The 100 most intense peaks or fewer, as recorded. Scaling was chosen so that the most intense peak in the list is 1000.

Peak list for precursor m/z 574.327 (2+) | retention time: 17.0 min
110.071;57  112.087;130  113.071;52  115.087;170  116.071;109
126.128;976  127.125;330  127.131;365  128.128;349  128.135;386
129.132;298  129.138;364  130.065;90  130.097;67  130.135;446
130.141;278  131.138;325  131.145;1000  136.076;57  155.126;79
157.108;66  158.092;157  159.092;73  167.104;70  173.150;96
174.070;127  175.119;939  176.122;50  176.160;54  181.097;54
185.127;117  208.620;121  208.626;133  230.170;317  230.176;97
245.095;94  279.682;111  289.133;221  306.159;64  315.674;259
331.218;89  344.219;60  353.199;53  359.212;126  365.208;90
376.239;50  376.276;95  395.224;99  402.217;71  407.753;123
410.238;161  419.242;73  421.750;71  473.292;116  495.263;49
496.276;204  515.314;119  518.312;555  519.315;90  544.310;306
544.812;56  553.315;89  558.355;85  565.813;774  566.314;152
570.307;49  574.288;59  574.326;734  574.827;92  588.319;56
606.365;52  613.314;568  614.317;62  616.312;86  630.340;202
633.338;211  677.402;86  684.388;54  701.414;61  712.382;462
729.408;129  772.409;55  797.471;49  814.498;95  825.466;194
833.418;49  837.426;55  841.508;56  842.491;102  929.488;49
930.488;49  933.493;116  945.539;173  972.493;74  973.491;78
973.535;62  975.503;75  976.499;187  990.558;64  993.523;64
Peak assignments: immonium R-NH3 (112.087), reporter ion (126.128), reporter ion (127.125), reporter ion (127.131), reporter ion (128.128), reporter ion (128.135), reporter ion (129.132), reporter ion (129.138), reporter ion (130.135), reporter ion (130.141), reporter ion (131.138), reporter ion (131.145), y1-H2O+ (157.108), y1-NH3+ (158.092), y1+ (175.119), y1+ M+1 (176.122), whole tag (230.170), y2-NH3+ (289.133), y2+ (306.159), a1+ (331.218), b1+ (359.212), b4++ (365.208), y6++ (395.224), y3-NH3+ (402.217), y3+ (419.242), b5++ (421.750), b2+ (515.314), y4+ (518.312), y4+ M+1 (519.315), parent-NH3++ (565.813), parent-NH3++ M+1 (566.314), parent++ (574.326), parent++ M+1 (574.827), b3-NH3+ (613.314), b3-NH3+ M+1 (614.317), y5-NH3+ (616.312), b3+ (630.340), y5+ (633.338), a4+ (701.414), b4-NH3+ (712.382), b4+ (729.408), y6-NH3+ (772.409), a5+ (814.498), b5-NH3+ (825.466), b5+ (842.491), a6+ (945.539), b6+ (973.535)
First choice: [+229.1629]-ERDVIMR, secure
PTMs: a TMT 6/10/11-plex tag on the N-terminus | Calculated mass: 1146.6382 Da | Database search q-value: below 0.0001 | Order not shown by the fragments: none

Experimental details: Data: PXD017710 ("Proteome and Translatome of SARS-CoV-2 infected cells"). The sample originates from Homo sapiens. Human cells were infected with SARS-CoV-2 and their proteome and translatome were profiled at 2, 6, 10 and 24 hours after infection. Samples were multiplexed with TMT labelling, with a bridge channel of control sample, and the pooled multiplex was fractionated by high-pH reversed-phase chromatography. Recorded for this sample: run type: fraction series; material: cells; fraction: 2. The protease here was trypsin. Acquisition: HCD on Q Exactive HF.